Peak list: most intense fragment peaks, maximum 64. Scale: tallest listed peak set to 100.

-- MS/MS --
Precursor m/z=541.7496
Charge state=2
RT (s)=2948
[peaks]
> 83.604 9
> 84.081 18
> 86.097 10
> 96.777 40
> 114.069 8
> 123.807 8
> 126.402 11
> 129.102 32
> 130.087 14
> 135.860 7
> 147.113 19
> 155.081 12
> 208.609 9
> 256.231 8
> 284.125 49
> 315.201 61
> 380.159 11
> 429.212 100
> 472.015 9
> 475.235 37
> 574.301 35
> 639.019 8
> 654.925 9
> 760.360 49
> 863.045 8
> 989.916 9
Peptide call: [-17.0265]-QNPGEVC[+57.0215]PAK (0.99)
Modified residues: cyclisation to pyroglutamate on the N-terminus and carbamidomethylation on C7 | Elemental formula: C45H71N13O16S | Calculated mass: 1081.4862 Da | Cleavages seen: 7 of 9 | Taxon: Bacillus subtilis
Annotated peaks:
84.081  imm. K-17
129.102  y1-18
130.087  y1-17
147.113  y1
155.081  int PG
284.125  int PGE
315.201  y3
380.159  b4
429.212  y8^2
475.235  y4
574.301  y5
760.360  y7

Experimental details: The study's record names Escherichia coli and Bacillus subtilis subsp. subtilis 6051-HGW. Peptides were generated by digestion with trypsin. Fragmentation: HCD; instrument: Q Exactive Plus.